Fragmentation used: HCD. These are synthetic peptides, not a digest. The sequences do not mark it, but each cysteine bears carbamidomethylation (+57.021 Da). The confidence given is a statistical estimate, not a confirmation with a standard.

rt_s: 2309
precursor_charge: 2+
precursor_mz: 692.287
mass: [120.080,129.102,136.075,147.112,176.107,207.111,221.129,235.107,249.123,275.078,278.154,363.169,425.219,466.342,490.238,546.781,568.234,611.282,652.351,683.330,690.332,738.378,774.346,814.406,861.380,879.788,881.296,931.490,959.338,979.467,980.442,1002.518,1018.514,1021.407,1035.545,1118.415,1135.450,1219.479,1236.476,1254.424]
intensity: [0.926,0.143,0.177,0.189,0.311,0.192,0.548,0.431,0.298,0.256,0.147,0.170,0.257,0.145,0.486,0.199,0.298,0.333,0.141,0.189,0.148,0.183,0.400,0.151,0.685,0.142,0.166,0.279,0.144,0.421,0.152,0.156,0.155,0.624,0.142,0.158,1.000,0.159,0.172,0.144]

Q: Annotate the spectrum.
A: 147.11 y1 +K, 278.15 y2 +M, 425.22 y3 +F, 611.28 y5 +AD, 774.35 y6 +Y, 861.38 y7 +S, 1021.41 y8 +C, 1135.45 y9 +N, 568.23 y9 2+, 249.12 b2 +FT, 363.17 b3 +N, 129.10 y1-H2O, 1118.42 y9-NH3, 1219.48 y10-NH3, 221.13 a2, 207.11 internal YA-CO, 235.11 internal YA, 275.08 internal NC, 120.08 Imm-F, 136.08 Imm-Y

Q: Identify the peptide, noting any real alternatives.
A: FTNCSYADFMK, probability 99%

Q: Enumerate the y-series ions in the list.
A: y1, y2, y3, y5, y6, y7, y8 and y9.